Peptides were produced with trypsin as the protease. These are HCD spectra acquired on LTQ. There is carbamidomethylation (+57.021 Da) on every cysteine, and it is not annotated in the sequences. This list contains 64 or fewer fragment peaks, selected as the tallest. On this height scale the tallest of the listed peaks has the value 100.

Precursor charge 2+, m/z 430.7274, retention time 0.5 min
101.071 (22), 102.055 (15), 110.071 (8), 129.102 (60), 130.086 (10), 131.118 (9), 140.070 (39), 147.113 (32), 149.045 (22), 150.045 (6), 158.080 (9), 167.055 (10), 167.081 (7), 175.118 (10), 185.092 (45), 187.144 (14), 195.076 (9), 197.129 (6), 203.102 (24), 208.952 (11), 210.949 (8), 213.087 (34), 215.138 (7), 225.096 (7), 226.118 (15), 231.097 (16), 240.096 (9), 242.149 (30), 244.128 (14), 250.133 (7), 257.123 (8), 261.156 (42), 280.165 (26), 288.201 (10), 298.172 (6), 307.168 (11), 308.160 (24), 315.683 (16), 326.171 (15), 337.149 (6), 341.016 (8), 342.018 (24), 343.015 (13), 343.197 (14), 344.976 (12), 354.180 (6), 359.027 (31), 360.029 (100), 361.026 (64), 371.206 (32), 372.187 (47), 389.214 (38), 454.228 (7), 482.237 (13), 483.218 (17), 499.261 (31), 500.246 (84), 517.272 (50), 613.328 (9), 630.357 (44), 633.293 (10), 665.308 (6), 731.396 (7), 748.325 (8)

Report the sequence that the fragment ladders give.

Precursor m/z 430.7274 at 2+ works out to 859.440 Da neutral mass.

From the C-terminus, the y series, with water plus one proton (19.018) as its origin:
y1 147.113: +128.095 = K
y2 261.156: +114.043 = N
y3 389.214: +128.058 = Q
y4 517.272: +128.058 = Q
y5 630.357: +113.085 = L/I
y6 731.396: +101.039 = T
Final y -> MH+: 129.05 = E

The peptide ETLQQNK is the match, with a theoretical mass of 859.440 Da. The ladders do not distinguish L from I.

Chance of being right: 0.99
Identified fragments:
101.071  immonium Q
102.055  a1
129.102  y1-H2O
130.086  y1-NH3
147.113  y1
203.102  a2
213.087  b2-H2O
231.097  b2
244.128  y2-NH3
261.156  y2
307.168  y5-NH3++
315.683  y5++
326.171  b3-H2O
343.197  int TLQ
371.206  y3-H2O
372.187  y3-NH3
389.214  y3
454.228  b4-H2O
499.261  y4-H2O
500.246  y4-NH3
517.272  y4
613.328  y5-NH3
630.357  y5
731.396  y6